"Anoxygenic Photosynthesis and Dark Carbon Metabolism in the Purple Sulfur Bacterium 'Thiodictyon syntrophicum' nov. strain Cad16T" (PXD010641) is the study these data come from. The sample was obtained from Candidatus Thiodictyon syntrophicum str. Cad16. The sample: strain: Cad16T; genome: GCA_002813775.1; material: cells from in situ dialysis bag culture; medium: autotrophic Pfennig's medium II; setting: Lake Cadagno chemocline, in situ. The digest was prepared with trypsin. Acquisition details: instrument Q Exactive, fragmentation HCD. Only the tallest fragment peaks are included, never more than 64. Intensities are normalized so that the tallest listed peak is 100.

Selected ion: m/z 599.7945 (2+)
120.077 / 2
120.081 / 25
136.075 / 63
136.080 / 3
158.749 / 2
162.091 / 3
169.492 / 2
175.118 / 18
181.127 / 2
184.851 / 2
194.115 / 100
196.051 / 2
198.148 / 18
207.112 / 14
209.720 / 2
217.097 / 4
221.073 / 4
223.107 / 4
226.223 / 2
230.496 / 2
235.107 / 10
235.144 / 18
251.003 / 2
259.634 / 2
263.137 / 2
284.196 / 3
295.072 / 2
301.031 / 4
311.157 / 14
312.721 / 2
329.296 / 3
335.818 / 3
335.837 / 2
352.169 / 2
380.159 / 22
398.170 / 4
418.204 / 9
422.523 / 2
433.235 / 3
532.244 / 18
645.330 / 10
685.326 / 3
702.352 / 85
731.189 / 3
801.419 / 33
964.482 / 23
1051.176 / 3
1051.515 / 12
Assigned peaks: 175.118 (y(1) +R), 418.204 (y(4) +GAD), 532.244 (y(5) +N), 645.330 (y(6) +L), 702.352 (y(7) +G), 801.419 (y(8) +V), 964.482 (y(9) +Y), 1051.515 (y(10) +S), 235.107 (b(2) +FS), 398.170 (b(3) +Y), 685.326 (y(7)-NH3), 217.097 (b(2)-H2O), 380.159 (b(3)-H2O), 207.112 (a(2)), 235.144 (int YV-CO), 263.137 (int YV), 120.081 (F immonium), 136.075 (Y immonium)
Plausible peptides:
1. FSYVGLNGADR, probability 99%
PTMs: none
Share of listed intensity explained: 65%
Backbone bonds with an ion: 8 of 10
Protein: NADH-quinone oxidoreductase (THSYN_24445, A0A2K8UDW8)
Protein's organism: Candidatus Thiodictyon
Stretches of unproven order: G8-D10